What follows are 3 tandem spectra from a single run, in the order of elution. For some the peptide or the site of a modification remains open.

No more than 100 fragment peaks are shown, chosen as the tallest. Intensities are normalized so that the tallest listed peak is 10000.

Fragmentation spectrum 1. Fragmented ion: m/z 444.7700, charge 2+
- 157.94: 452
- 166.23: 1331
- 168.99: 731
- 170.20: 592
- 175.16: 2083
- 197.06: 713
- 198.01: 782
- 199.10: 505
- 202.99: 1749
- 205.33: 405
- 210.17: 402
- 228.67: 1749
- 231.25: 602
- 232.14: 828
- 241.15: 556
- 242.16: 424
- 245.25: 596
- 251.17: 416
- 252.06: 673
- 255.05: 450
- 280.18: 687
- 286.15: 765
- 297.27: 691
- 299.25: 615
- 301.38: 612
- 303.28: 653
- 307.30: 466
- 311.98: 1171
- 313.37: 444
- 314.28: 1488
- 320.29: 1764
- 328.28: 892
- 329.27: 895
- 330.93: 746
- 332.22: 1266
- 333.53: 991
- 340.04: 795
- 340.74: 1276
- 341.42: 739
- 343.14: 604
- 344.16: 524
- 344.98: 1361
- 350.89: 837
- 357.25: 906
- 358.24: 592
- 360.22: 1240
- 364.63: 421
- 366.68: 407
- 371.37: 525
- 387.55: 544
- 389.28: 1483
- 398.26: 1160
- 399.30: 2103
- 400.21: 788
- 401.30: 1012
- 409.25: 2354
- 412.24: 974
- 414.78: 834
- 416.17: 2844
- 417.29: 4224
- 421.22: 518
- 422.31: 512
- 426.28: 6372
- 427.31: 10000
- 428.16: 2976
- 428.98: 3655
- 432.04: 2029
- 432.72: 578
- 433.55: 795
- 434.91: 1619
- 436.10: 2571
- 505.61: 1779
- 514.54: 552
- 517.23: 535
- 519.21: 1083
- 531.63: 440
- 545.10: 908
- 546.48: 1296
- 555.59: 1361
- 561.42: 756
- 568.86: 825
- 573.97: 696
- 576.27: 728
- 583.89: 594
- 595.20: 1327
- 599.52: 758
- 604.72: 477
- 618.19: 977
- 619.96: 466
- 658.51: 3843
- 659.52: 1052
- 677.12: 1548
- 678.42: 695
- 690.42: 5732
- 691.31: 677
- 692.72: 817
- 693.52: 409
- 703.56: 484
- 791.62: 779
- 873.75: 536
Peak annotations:
m/z 175.16: y_1 +R
m/z 232.14: y_2 +G
m/z 658.51: y_6
m/z 231.25: b_2 +MV
m/z 328.28: y_3-NH3
m/z 436.10: p-H2O²⁺
m/z 659.52: y_6+i
Proposed peptides:
* MVLSILGR (prob. 35%)
* other (prob. 65%)

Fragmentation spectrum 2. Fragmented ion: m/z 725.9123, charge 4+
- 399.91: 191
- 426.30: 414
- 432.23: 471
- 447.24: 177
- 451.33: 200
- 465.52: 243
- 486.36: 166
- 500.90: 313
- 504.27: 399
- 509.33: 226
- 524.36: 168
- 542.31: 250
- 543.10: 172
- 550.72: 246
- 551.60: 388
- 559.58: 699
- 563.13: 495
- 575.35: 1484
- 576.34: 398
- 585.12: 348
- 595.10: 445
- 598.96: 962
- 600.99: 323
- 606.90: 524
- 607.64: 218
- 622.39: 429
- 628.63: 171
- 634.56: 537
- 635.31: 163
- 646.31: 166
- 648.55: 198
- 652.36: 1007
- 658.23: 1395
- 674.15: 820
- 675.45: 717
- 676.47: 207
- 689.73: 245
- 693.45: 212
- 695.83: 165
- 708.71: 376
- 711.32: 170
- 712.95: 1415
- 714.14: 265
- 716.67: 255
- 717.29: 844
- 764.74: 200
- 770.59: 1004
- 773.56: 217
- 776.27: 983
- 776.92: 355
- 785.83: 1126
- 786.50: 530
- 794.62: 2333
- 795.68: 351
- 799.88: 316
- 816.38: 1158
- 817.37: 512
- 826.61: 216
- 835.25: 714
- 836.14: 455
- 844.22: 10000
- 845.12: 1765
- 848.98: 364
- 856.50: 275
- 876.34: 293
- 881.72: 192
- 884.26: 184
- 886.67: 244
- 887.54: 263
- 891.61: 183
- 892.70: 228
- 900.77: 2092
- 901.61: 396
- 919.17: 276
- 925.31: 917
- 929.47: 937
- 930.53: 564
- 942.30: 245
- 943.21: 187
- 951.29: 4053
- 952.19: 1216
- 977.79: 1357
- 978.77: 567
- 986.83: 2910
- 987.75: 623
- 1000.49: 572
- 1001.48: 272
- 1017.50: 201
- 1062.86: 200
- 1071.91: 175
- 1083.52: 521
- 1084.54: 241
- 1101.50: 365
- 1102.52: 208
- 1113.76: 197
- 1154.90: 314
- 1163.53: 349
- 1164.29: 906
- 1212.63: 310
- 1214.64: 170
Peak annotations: -
Proposed peptides: unassigned

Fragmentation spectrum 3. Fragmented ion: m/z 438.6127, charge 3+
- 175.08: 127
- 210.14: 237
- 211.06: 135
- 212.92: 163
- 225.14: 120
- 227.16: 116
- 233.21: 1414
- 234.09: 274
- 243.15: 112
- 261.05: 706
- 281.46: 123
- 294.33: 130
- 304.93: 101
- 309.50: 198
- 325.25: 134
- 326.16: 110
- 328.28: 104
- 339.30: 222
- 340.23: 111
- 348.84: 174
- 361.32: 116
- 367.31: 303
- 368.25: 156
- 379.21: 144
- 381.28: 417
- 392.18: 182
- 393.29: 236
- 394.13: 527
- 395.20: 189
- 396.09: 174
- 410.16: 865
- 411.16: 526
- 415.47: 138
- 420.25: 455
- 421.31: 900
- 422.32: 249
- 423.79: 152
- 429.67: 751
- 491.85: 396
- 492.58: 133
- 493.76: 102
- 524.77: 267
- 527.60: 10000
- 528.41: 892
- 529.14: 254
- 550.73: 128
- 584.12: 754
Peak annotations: -
Proposed peptides: unassigned

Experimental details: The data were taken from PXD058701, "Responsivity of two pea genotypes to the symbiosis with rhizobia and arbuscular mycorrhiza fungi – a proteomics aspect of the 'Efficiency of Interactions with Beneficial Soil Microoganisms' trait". Sample: Lathyrus oleraceus. Recorded for this sample: strain: k-3358 (low responsive); material: root; treatment: non-inoculated control; time: 4 weeks growth; medium: non-sterile soil. enzyme=trypsin. Fragmentation by CID; spectra measured on LTQ Orbitrap. Expect fragment mass errors of up to 0.5 m/z.